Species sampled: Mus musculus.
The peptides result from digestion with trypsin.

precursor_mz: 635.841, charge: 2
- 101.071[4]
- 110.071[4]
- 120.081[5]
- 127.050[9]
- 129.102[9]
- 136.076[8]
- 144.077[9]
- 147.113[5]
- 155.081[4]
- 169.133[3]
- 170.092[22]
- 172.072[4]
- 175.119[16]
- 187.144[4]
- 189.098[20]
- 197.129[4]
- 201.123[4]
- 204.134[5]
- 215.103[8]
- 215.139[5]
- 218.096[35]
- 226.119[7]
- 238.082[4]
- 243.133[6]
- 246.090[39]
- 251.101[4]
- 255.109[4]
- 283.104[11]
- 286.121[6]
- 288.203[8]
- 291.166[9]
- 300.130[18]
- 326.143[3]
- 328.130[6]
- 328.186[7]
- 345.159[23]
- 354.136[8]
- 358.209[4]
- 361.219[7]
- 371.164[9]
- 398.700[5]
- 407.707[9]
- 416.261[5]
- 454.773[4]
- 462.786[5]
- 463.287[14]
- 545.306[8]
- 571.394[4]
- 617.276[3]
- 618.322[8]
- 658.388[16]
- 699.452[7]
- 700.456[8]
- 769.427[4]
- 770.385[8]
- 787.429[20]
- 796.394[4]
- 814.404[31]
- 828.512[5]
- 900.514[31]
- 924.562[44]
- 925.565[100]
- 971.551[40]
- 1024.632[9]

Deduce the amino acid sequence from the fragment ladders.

With a charge of 2+, the precursor at m/z 635.841 amounts to 1269.667 Da as a neutral molecule.

y ladder (C-terminus first), start = water + proton (19.018):
y1 175.119: +156.101 = R
y2 288.203: +113.084 = L/I
y3 416.261: +128.058 = Q
y4 545.306: +129.045 = E
y5 658.388: +113.082 = L/I
y6 787.429: +129.041 = E
y7 900.514: +113.085 = L/I
y8 971.551: +71.037 = A
Difference between MH+ and the last y ion: 299.12 = an open gap

With a proton (1.007) as the starting point, the b ladder from the N-terminus reads:
b1 172.072: +171.065 = N with the terminal +57.02
b2 300.130: +128.058 = Q
b3 371.164: +71.034 = A

With a calculated mass of 1269.668 Da, [Carbamidomethyl]-NQALELEQLR is the matched peptide. Note that the steps do not separate L from I.

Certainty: highly likely, 85%
Ions assigned:
m/z 101.071: immonium Q
m/z 144.077: a1
m/z 172.072: b1
m/z 175.119: y1
m/z 283.104: b2-NH3
m/z 288.203: y2
m/z 300.130: b2
m/z 371.164: b3
m/z 416.261: y3
m/z 545.306: y4
m/z 658.388: y5
m/z 787.429: y6
m/z 900.514: y7
m/z 971.551: y8